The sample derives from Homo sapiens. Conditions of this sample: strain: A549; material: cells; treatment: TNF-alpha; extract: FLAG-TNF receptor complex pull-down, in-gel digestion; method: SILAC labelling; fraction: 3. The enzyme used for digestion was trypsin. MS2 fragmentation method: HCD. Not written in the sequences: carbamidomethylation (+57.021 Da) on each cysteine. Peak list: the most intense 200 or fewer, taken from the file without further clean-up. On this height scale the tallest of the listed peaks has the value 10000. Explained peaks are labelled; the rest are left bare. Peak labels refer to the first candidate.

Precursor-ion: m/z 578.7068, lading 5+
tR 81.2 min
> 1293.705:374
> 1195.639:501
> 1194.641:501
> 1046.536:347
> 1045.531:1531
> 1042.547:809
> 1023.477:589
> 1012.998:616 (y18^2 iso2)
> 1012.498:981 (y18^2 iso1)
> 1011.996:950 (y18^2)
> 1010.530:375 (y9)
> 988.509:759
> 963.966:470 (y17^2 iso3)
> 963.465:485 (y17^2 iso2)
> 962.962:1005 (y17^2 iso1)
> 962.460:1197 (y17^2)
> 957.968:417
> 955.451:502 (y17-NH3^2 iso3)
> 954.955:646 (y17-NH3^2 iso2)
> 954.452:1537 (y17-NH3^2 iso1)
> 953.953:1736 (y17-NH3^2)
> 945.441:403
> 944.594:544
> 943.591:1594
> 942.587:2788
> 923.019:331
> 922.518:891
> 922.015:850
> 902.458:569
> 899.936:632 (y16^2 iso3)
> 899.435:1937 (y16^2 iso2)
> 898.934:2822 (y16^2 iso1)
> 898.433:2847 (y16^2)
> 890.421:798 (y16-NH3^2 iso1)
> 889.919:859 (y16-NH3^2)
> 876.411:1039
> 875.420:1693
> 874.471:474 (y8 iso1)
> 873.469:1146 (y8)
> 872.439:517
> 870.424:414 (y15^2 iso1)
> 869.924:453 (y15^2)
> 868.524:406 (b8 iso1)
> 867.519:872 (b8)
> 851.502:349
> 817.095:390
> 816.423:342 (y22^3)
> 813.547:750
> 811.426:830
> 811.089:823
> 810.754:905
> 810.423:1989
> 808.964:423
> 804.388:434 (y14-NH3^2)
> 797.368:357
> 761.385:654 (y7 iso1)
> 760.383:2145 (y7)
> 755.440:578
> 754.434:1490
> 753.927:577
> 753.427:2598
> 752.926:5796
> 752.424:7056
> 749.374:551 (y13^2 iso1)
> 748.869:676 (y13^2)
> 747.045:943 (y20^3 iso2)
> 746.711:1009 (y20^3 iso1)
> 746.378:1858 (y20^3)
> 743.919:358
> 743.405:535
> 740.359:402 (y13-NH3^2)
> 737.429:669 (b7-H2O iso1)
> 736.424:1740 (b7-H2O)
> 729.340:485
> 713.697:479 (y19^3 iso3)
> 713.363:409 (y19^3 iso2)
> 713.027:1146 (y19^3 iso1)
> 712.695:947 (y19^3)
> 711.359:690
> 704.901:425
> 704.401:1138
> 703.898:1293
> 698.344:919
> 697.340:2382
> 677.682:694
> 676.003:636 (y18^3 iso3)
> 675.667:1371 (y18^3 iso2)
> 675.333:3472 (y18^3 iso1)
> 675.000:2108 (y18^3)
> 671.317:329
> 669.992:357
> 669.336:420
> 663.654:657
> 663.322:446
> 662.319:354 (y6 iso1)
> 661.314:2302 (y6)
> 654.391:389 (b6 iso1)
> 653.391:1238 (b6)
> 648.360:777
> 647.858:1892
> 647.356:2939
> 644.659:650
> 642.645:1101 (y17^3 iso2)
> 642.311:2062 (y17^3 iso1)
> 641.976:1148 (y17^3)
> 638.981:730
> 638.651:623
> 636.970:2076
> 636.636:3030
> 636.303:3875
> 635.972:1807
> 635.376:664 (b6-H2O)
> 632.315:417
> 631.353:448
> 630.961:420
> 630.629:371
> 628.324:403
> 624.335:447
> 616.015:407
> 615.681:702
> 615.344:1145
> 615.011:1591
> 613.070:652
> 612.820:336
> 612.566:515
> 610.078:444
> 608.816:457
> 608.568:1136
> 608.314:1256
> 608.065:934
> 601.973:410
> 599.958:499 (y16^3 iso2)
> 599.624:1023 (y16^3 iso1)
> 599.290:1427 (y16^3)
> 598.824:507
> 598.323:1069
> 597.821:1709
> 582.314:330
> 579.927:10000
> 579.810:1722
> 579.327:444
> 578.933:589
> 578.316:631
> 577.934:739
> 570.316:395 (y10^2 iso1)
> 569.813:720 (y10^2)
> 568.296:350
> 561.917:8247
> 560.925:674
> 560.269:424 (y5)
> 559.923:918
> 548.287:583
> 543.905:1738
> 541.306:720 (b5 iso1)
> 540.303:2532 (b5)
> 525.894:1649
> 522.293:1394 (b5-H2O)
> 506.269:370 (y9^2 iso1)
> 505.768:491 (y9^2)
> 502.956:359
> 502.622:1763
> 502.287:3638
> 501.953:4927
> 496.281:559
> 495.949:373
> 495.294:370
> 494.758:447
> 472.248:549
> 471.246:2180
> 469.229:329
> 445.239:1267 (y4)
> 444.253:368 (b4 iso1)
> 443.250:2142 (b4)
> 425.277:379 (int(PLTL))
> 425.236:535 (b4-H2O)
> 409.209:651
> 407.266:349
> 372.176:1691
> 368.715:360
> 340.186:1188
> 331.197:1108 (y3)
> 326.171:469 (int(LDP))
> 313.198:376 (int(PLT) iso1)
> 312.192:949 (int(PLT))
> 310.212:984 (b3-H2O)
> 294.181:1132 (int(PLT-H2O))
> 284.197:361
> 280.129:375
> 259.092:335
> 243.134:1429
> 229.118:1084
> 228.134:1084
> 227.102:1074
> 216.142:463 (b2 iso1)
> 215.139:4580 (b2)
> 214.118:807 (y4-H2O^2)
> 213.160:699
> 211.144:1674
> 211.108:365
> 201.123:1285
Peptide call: TILDPLTLVQGNQNEDKHLVTDNPSK
ID confidence: 99%
Other contenders: n/a
Formula: C124H205N35O44 | Theoretical neutral mass: 2888.4880 Da | Precursor mass error: +3.3 ppm | From protein: ORC ubiquitin ligase 1 (OBI1, Q5W0B1) | Residues whose order the peaks leave open: T1-I2, L3-D4, N12-Q13, N14-D16, P24-K26